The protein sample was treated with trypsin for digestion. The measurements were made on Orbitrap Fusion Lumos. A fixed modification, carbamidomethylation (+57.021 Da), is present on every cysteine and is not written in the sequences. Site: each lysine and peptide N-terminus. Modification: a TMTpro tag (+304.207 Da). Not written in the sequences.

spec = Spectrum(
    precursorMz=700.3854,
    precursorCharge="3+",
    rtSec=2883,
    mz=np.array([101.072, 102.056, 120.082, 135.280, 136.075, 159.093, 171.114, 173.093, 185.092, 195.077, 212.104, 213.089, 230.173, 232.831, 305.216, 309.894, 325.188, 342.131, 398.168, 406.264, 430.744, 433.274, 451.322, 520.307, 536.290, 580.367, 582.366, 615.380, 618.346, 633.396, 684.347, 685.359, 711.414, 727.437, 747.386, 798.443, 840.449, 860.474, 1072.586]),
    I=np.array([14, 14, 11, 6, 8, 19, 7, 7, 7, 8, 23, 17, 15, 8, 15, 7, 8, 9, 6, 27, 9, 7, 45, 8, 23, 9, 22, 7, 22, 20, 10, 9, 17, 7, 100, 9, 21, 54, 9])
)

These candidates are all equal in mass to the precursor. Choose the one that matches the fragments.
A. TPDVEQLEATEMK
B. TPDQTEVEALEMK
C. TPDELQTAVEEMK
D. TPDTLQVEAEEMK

The peptide is TPDELQTAVEEMK (C). The b and y ions that match come to 5 for A, 5 for B, 8 for C and 6 for D.

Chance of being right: 0.90
Fragment matches: 101.072 imm. Q | 102.056 imm. E | 171.114 int. AV | 173.093 int. TA | 185.092 int. PD-CO | 213.089 int. PD | 305.216 tag ion | 342.131 int. PDE | 406.264 b1+ | 451.322 y1+ | 582.366 y2+ | 618.346 b3+ | 711.414 y3+ | 747.386 b4+ | 840.449 y4+ | 860.474 b5+